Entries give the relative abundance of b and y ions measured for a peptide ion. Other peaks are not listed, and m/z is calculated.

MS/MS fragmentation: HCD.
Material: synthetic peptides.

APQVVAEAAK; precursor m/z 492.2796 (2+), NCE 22
147.1128	3	y1
169.0972	14	b2
218.1499	2	y2
289.1870	4	y3
294.6712	2	y6^2
297.1557	7	b3
396.2242	12	b4
408.2347	11	y8^2
418.2296	4	y4
456.7611	100	y9^2
489.2667	14	y5
495.2926	5	b5
566.3297	2	b6
588.3351	22	y6
687.4036	20	y7
695.3723	1	b7
766.4094	1	b8
815.4622	20	y8
837.4465	1	b9
912.5149	1	y9

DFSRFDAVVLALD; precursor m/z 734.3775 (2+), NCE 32
134.0448	2	y1
247.1288	30	y2
263.1026	1	b2
318.1660	5	y3
420.1878	3	b7^2
431.2500	3	y4
469.7220	21	b8^2
506.2358	2	b4
519.2562	30	b9^2
575.7982	8	b10^2
768.3311	6	b6
839.3682	19	b7
938.4366	72	b8
1037.5051	100	b9
1150.5891	26	b10
1205.6525	2	y11
1221.6262	45	b11

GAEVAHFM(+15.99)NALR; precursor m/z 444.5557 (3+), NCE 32
129.0659	74	b2
175.1190	42	y1
258.1085	19	b3
288.2030	17	y2
359.2401	12	y3
384.1971	4	y6^2
452.7265	100	y7^2
473.2831	34	y4
488.2451	54	y8^2
537.7793	30	y9^2
602.3006	28	y10^2
620.3185	28	y5
637.8192	2	y11^2
767.3868	65	y6
904.4458	12	y7
975.4829	8	y8

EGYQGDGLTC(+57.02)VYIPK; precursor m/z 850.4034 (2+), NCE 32
147.1128	12	y1
187.0713	8	b2
244.1656	100	y2
350.1347	8	b3
357.2496	13	y3
478.1932	4	b4
520.3130	11	y4
619.3813	3	y5
650.2416	1	b6
779.4120	9	y6
820.3472	2	b8
880.4597	15	y7
993.5438	3	y8
1050.5652	11	y9
1165.5922	5	y10
1180.4939	2	b11
1222.6136	28	y11
1343.5573	2	b12
1350.6722	4	y12

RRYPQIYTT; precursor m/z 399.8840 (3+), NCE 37
120.0655	42	y1
157.1084	3	b2^2
221.1132	3	y2
238.6400	3	b3^2
287.1664	8	b4^2
313.2095	3	b2
351.1957	100	b5^2
407.7378	24	b6^2
476.2728	4	b3
489.2694	10	b7^2
573.3256	8	b4
701.3842	13	b5
814.4683	6	b6
977.5316	1	b7

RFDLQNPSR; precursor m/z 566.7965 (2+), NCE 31
175.1190	46	y1
304.1768	3	b2
330.6768	3	b5^2
359.2037	19	y3
387.6983	2	b6^2
419.2037	91	b3
473.2467	8	y4
532.2878	9	b4
601.3052	13	y5
660.3464	30	b5
714.3893	100	y6
774.3893	65	b6
829.4163	23	y7
958.4741	28	b8
976.4847	52	y8

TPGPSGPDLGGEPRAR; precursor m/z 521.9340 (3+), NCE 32
175.1190	4	y1
199.1077	11	b2
246.1561	1	y2
250.1586	18	y4^2
256.1292	5	b3
371.7014	3	y7^2
428.2434	31	y8^2
485.7569	2	y9^2
497.2354	1	b6
499.3099	6	y4
534.2833	18	y10^2
562.7940	31	y11^2
606.3100	39	y12^2
654.8364	40	y13^2
659.8229	1	b14^2
683.3471	100	y14^2
695.3415	1	b15^2
709.3151	5	b8
731.8735	9	y15^2
742.3954	3	y7
855.4796	3	y8
1065.4847	1	b12

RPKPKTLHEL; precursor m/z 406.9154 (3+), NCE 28
132.1019	7	y1
240.1581	2	b4^2
254.1611	10	b2
261.1445	3	y2
304.2056	14	b5^2
306.6712	1	y5^2
382.2561	15	b3
398.2034	8	y3
411.2714	3	b7^2
419.2451	5	y7^2
479.3089	1	b4
479.8009	100	b8^2
483.2926	1	y8^2
511.2875	2	y4
531.8190	2	y9^2
544.3222	22	b9^2
607.4039	2	b5
612.3351	10	y5
708.4515	1	b6
740.4301	4	y6
821.5356	3	b7
837.4828	4	y7

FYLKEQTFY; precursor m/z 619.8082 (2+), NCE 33
182.0812	100	y1
311.1390	93	b2
329.1496	69	y2
341.1840	1	b5^2
405.2133	4	b6^2
424.2231	24	b3
430.1973	5	y3
455.7371	6	b7^2
552.3181	7	b4
558.2559	5	y4
681.3607	20	b5
687.2985	2	y5
809.4192	25	b6
815.3934	41	y6
910.4669	71	b7
928.4775	77	y7
1057.5353	10	b8
1091.5408	13	y8

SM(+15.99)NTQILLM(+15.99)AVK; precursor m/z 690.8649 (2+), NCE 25
147.1128	31	y1
235.0747	94	b2
246.1812	13	y2
317.2183	27	y3
349.1176	27	b3
450.1653	39	b4
464.2537	39	y4
466.2859	1	y8^2
516.8098	2	y9^2
573.8312	6	y10^2
577.3378	55	y5
578.2239	22	b5
647.3489	9	y11^2
690.4219	95	y6
691.3079	23	b6
803.5059	73	y7
804.3920	12	b7
917.4761	9	b8
931.5645	63	y8
1032.6122	44	y9
1064.5115	6	b9
1135.5486	6	b10
1146.6552	100	y10
1234.6171	9	b11

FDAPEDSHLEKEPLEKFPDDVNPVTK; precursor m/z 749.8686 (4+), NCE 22
147.1128	1	y1
248.1605	2	y2
263.1026	66	b2
334.1397	39	b3
431.1925	1	b4
444.2816	1	y4
492.7535	7	y9^2
533.6190	4	y14^3
558.3246	1	y5
560.2351	1	b5
566.2877	6	y10^2
576.6332	1	y15^3
619.3315	2	y16^3
622.6354	2	b16^3
630.3351	1	y11^2
635.2910	1	b11^2
657.3930	2	y6
662.3457	1	y17^3
671.6582	6	b17^3
675.2620	2	b6
694.8564	1	y12^2
699.8123	9	b12^2
700.0404	1	y18^3
704.0091	1	b18^3
742.3514	2	b19^3
772.4199	2	y7
774.7374	5	y20^3
780.6937	2	b20^3
799.9249	14	y14^2
813.0797	4	y21^3
851.7308	1	b22^3
856.0939	6	y22^3
864.4462	3	y15^2
869.4020	1	b15^2
887.4469	1	y8
888.4448	100	y23^3
912.1238	51	y24^3
928.4937	1	y16^2
933.4494	3	b16^2
950.4662	17	y25^3
950.7871	28	b25^3
984.4996	9	y9
993.0150	1	y17^2
1006.9836	2	b17^2
1131.5681	2	y10
1141.4796	1	b10
1398.6172	1	b12